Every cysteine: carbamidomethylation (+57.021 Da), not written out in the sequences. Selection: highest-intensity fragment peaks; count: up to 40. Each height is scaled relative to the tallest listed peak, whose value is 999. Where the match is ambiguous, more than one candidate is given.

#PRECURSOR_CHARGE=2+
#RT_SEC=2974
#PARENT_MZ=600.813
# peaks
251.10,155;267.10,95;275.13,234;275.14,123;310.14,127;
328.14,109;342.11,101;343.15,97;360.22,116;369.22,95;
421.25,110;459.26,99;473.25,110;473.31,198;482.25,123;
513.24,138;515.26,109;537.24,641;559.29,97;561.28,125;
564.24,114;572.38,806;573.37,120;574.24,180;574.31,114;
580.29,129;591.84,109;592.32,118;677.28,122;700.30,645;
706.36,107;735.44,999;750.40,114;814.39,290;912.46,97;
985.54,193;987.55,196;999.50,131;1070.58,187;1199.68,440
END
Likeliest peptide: NTSYYVINVK - 0.90
Modified residues: none
Backbone bonds with an ion: 5 of 9
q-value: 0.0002
Source protein: Cell shape-determining protein MreC (SAMN05444388_101485, A0A1M5GN29)
Residues: 233-242
Organism: Flavobacterium johnsoniae
Measured neutral mass: 1199.611 Da
Order not shown by the fragments: N1-T2, S3-Y4, N8-K10
Labelled peaks: {"735.44": "y6", "572.38": "y5", "275.13": "a3", "473.31": "y4", "985.54": "y8", "513.24": "internal SYYV", "360.22": "y3"}

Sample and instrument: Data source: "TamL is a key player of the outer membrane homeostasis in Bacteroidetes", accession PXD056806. The biological material was derived from Flavobacterium johnsoniae. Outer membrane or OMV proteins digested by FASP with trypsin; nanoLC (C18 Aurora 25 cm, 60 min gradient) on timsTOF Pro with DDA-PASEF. Sample details: medium: CYE medium. The proteins had been digested by trypsin. Mass spectrometer used: timsTOF Pro.